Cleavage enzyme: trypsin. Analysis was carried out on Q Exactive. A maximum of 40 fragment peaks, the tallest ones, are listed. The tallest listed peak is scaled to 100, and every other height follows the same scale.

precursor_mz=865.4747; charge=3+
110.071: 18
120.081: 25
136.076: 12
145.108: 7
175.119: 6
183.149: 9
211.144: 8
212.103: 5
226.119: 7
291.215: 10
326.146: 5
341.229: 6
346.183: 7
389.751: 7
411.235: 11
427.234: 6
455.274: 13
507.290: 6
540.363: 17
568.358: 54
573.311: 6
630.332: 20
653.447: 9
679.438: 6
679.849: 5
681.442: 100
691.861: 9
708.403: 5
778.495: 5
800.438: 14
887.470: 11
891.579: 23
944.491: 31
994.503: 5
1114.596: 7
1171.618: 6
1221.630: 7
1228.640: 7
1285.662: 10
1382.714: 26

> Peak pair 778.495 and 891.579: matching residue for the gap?
The peaks are 113.084 apart, matching leucine or isoleucine (L/I) with residue mass 113.084.

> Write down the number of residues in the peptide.
29 residues long.

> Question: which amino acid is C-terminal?
Arginine [R].

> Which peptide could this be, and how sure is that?
[iTRAQ4plex]-PVGGLLPLFSSPGGGGLGSGLGGGLGGGR
Conf.: 99%

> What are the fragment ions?
F immonium at 120.081; intact tag at 145.108; y1 at 175.119; int. LP-CO at 183.149; int. LP at 211.144; int. PGG at 212.103; int. PGGGG at 326.146; b2 at 341.229; y4 at 346.183; b4 at 455.274; a5 at 540.363; b5 at 568.358; y7 at 573.311; y8 at 630.332; a6 at 653.447; b6 at 681.442; y18 2+ at 691.861; b7 at 778.495; y10 at 800.438; y11 at 887.470; b8 at 891.579; y12 at 944.491; y14 at 1114.596; y15 at 1171.618; y16 at 1228.640; y17 at 1285.662; y18 at 1382.714

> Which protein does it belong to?
Mannosyl-oligosaccharide 1,2-alpha-mannosidase IA (Man1a1, P45700), residues 2 to 30 (not unique: other genes encoding it, 1).